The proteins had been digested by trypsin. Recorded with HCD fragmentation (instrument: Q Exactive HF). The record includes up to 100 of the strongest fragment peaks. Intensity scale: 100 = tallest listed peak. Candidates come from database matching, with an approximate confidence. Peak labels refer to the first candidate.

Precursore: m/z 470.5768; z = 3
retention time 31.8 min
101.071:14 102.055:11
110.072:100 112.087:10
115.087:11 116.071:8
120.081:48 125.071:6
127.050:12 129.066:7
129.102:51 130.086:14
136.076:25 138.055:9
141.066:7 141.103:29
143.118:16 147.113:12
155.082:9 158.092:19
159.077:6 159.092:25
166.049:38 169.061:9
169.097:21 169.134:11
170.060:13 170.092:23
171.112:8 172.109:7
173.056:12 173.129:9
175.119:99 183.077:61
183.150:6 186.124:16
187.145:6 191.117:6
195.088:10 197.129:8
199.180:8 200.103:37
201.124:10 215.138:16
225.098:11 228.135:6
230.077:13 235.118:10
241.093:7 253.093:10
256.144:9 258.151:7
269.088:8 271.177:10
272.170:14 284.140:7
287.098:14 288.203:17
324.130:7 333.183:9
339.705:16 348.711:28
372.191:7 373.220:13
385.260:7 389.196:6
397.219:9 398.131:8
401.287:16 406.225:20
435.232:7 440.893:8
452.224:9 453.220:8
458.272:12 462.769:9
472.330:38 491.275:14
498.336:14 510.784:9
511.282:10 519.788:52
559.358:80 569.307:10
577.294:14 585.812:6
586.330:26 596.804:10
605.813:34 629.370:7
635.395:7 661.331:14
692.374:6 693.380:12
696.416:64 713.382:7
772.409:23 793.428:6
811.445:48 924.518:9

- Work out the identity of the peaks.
    175.119 y1
  288.203 y2
  401.287 y3
  559.358 y5
  696.416 y6
  348.711 y6 2+
  811.445 y7
  406.225 y7 2+
  924.518 y8
  462.769 y8 2+
  491.275 y9 2+
  519.788 y10 2+
  605.813 y12 2+
  200.103 b2
  158.092 y1-NH3
  271.177 y2-NH3
  339.705 y6-H2O 2+
  793.428 y7-H2O
  397.219 y7-H2O 2+
  510.784 y10-H2O 2+
  596.804 y12-H2O 2+
  661.331 y13-NH3 2+
  183.077 b2-NH3
  172.109 a2
  141.066 SA-H2O internal
  143.118 GL-CO internal
  159.077 SA internal
  171.112 GL internal
  173.056 GD internal
  225.098 HS internal
  228.135 GGL internal
  230.077 GDG internal
  253.093 DH internal
  287.098 GDGG internal
  101.071 Q immonium
  110.072 H immonium
  112.087 R-NH3 immonium
  511.282 y10-H2O 2+ M+1

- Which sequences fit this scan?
    AQGDGGLDHSALLR (99%)

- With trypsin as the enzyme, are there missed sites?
  No missed cleavages.

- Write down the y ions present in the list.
  y1, y2, y3, y5, y6, y7, y8, y9, y10 and y12.

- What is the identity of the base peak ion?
  m/z 110.072: H immonium, the immonium ion of histidine.